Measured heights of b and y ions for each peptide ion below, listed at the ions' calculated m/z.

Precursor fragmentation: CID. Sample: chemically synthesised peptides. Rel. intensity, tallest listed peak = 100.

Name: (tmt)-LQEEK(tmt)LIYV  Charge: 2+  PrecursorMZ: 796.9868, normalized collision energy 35
• 343.254 4 <b1>
• 471.313 3 <b2>
• 543.832 14 <b5 2+>
• 600.355 60 <b3>
• 656.916 100 <b7 2+>
• 729.398 6 <b4>
• 738.447 50 <b8 2+>
• 864.576 4 <y5>
• 993.618 4 <y6>
• 1122.661 2 <y7>
• 1250.719 4 <y8>

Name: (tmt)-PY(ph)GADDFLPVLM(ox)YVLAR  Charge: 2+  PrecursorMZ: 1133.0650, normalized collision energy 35
• 359.240 6 <y3>
• 458.309 4 <y4>
• 490.784 7 <y8 2+>
• 539.310 3 <y9 2+>
• 570.253 9 <b2>
• 621.372 10 <y5>
• 627.274 7 <b3>
• 669.386 4 <y11 2+>
• 698.311 8 <b4>
• 726.900 2 <y12 2+>
• 768.407 10 <y6>
• 784.413 4 <y13 2+>
• 813.338 69 <b5>
• 848.442 18 <y15 2+>
• 881.491 11 <y7>
• 928.365 100 <b6>
• 969.957 11 <y16 2+>
• 980.560 6 <y8>
• 1075.433 59 <b7>
• 1077.613 80 <y9>
• 1188.518 99 <b8>
• 1190.697 16 <y10>
• 1285.570 4 <b9>
• 1337.765 58 <y11>
• 1384.639 20 <b10>
• 1452.792 46 <y12>
• 1497.723 13 <b11>
• 1567.819 7 <y13>
• 1638.856 2 <y14>
• 1644.758 5 <b12>
• 1695.877 4 <y15>
• 1807.822 5 <b13>
• 1906.890 6 <b14>
• 1938.907 1 <y16>

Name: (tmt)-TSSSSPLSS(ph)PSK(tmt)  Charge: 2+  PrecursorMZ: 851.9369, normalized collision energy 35
• 331.218 4 <b1>
• 376.276 30 <y1>
• 418.250 5 <b2>
• 463.308 5 <y2>
• 505.282 6 <b3>
• 560.361 100 <y3>
• 592.314 12 <b4>
• 599.800 8 <y9 2+>
• 643.316 2 <y10 2+>
• 679.346 24 <b5>
• 686.832 3 <y11 2+>
• 727.359 4 <y4>
• 776.399 7 <b6>
• 814.391 9 <y5>
• 889.483 12 <b7>
• 927.475 3 <y6>
• 976.515 9 <b8>
• 1024.528 14 <y7>
• 1111.560 2 <y8>
• 1143.513 10 <b9>
• 1198.592 3 <y9>
• 1240.566 1 <b10>
• 1285.624 3 <y10>
• 1327.598 5 <b11>
• 1372.656 3 <y11>

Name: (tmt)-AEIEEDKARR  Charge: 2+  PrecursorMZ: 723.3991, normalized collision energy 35
• 301.207 32 <b1>
• 331.220 7 <y2>
• 387.714 4 <y6 2+>
• 402.257 18 <y3>
• 430.250 100 <b2>
• 522.774 14 <b7 2+>
• 530.352 68 <y4>
• 543.334 14 <b3>
• 558.293 14 <b8 2+>
• 573.299 11 <y9 2+>
• 636.343 39 <b9 2+>
• 645.379 68 <y5>
• 672.377 32 <b4>
• 774.422 25 <y6>
• 801.419 18 <b5>
• 903.464 29 <y7>
• 1016.548 79 <y8>
• 1044.541 4 <b7>
• 1145.591 21 <y9>
• 1271.679 32 <b9>

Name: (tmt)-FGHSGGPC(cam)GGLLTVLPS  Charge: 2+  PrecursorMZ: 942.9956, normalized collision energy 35
• 316.187 1 <y3>
• 571.319 2 <b3>
• 572.264 3 <b10 2+>
• 628.806 5 <b11 2+>
• 629.387 4 <y6>
• 658.351 1 <b4>
• 685.348 18 <b12 2+>
• 715.372 1 <b5>
• 735.872 16 <b13 2+>
• 754.880 1 <y16 2+>
• 772.394 2 <b6>
• 785.406 36 <b14 2+>
• 799.492 1 <y8>
• 841.948 100 <b15 2+>
• 856.514 2 <y9>
• 869.447 2 <b7>
• 890.474 6 <b16 2+>
• 1256.604 2 <b11>
• 1369.688 2 <b12>
• 1569.805 3 <b14>
• 1682.889 2 <b15>